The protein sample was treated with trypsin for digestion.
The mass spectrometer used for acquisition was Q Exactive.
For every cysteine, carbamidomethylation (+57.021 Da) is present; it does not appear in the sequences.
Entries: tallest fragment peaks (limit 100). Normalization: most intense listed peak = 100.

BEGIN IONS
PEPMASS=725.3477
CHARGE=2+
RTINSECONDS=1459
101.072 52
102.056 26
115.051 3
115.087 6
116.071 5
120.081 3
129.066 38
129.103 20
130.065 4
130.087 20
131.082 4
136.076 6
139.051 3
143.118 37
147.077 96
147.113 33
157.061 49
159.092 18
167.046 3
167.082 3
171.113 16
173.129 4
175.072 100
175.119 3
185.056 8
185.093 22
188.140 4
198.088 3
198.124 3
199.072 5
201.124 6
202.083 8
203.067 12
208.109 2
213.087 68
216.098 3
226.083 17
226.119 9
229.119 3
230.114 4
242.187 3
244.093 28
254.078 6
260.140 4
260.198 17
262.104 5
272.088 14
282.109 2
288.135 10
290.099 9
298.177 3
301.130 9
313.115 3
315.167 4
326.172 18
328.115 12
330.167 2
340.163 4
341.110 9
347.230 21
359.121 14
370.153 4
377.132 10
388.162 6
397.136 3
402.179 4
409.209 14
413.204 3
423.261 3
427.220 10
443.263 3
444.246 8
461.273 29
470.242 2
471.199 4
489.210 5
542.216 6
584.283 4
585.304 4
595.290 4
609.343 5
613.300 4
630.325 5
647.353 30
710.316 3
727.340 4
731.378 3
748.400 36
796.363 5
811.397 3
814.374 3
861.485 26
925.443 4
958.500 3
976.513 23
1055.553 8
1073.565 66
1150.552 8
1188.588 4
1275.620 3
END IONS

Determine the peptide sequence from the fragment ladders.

The neutral mass is 1448.681 Da for the 2+ precursor at m/z 725.3477.

Beginning at water plus a proton (19.018), read the y ions from the C-terminus:
y1 147.113: +128.095 = K
y2 260.198: +113.085 = L/I
y3 347.230: +87.032 = S
y4 461.273: +114.043 = N
y5 647.353: +186.080 = W
y6 748.400: +101.047 = T
y7 861.485: +113.085 = L/I
y8 976.513: +115.028 = D
y9 1073.565: +97.052 = P
y10 1188.588: +115.023 = D
y11 1275.620: +87.032 = S
Remaining mass between the last y ion and MH+: 174.07 = tentatively S + S

b ladder, read from the N-terminal end, beginning with a proton (1.007):
b2 175.072: +174.065 = tentatively S + S
b3 262.104: +87.032 = S
b4 377.132: +115.028 = D

Result: <174.065>SDPDLTWNSLK, incomplete where a mass is shown. Leu and Ile weigh the same, so both are written L.

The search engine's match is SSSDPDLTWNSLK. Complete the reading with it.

174.065 = SS (calculated 174.064)
Whole peptide: calculated 1448.678 Da, measured 1448.681.

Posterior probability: 99%
Identified fragments: 129.103 is y1-18; 130.087 is y1-17; 147.077 is a2; 147.113 is y1; 157.061 is b2-18; 159.092 is imm(W); 173.129 is internal-SL-28; 175.072 is b2; 185.056 is internal-SD-18; 185.093 is internal-DP-28; 201.124 is internal-SL; 202.083 is internal-NS; 203.067 is internal-SD; 213.087 is internal-DP; 229.119 is internal-DL; 242.187 is y2-18; 244.093 is b3-18; 260.140 is internal-TW-28; 260.198 is y2; 262.104 is b3; 272.088 is internal-SSD-18; 288.135 is internal-TW; 290.099 is internal-SSD; 301.130 is internal-WN; 315.167 is internal-NSL; 326.172 is internal-PDL; 328.115 is internal-DPD; 330.167 is internal-DLT; 347.230 is y3; 359.121 is b4-18; 370.153 is internal-WNS-18; 377.132 is b4; 388.162 is internal-WNS; 402.179 is internal-TWN; 427.220 is internal-PDLT; 443.263 is y4-18; 444.246 is y4-17; 461.273 is y4; 489.210 is internal-TWNS; 613.300 is internal-PDLTW; 630.325 is y5-17; 647.353 is y5; 727.340 is internal-PDLTWN; 731.378 is y6-17; 748.400 is y6; 861.485 is y7; 958.500 is y8-18; 976.513 is y8; 1055.553 is y9-18; 1073.565 is y9; 1188.588 is y10; 1275.620 is y11